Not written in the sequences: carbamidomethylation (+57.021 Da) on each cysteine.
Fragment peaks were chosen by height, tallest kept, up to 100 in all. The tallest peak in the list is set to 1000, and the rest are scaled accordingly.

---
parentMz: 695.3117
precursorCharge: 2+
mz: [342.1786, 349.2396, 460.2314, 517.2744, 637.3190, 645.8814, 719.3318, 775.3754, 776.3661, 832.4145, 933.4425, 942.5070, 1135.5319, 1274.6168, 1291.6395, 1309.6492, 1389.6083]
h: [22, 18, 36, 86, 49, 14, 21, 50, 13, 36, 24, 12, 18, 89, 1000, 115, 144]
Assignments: {"342.1786": "y3-NH3", "460.2314": "b4-H3PO4", "517.2744": "y5", "719.3318": "y7", "775.3754": "b7-H3PO4", "832.4145": "y8", "933.4425": "b9-H3PO4", "1135.5319": "y11-H3PO4", "1389.6083": "p"}
Possible peptides:
#1 RGYT(ph)ISDSAPSR (90%)
Modifications: phosphorylation on T4
Calculated mass: 1388.6086 Da
Explained intensity: 25%
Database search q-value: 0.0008

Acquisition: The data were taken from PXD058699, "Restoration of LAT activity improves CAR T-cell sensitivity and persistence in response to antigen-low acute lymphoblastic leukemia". Origin (species): Homo sapiens. Proteolytic enzyme: trypsin. The measurements were made on Q Exactive HF-X. Where isotope peaks gave a fragment's charge, it was converted to its singly charged m/z.